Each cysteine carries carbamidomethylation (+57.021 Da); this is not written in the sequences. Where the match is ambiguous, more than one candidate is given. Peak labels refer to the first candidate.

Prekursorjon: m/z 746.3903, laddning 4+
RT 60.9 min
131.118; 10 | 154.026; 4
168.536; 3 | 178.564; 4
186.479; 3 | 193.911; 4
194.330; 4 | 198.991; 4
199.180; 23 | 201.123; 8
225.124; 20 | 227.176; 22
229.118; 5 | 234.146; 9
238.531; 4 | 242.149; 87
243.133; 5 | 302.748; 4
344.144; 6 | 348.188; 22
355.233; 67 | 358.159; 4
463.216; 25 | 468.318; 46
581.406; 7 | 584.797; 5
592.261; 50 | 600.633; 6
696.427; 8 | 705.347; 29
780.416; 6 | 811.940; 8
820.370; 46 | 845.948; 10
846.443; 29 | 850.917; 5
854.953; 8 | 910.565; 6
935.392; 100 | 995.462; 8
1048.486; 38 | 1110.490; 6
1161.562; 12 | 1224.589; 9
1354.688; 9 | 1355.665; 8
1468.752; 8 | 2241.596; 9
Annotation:
  199.180 int(II-CO)
  201.123 int(VT)
  225.124 b2-NH3
  227.176 int(II)
  229.118 int(EV)
  234.146 y2
  242.149 b2
  243.133 int(IE)
  344.144 int(IDD)
  348.188 y3
  355.233 b3
  463.216 y4
  468.318 b4
  581.406 b5
  592.261 y5
  705.347 y6
  820.370 y7
  845.948 b15-H2O++
  846.443 b15-NH3++
  854.953 b15++
  910.565 b8
  935.392 y8
  1048.486 y9
  1161.562 y10
Proposed peptide: LQIIIEVTEM[+15.9949]LHNASLLIDDIEDNSK (confident)
Matched intensity: 83%
Bonds covered: 15 of 25
Protein: Geranylgeranyl pyrophosphate synthase (GGPS1, O95749)
Taxon: Homo sapiens
Residues the ladder does not order: L1-Q2, E6-T8, E9-S15, S25-K26

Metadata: The sample derives from Homo sapiens. Digestion of the proteins employed trypsin. Fragmentation mode: HCD.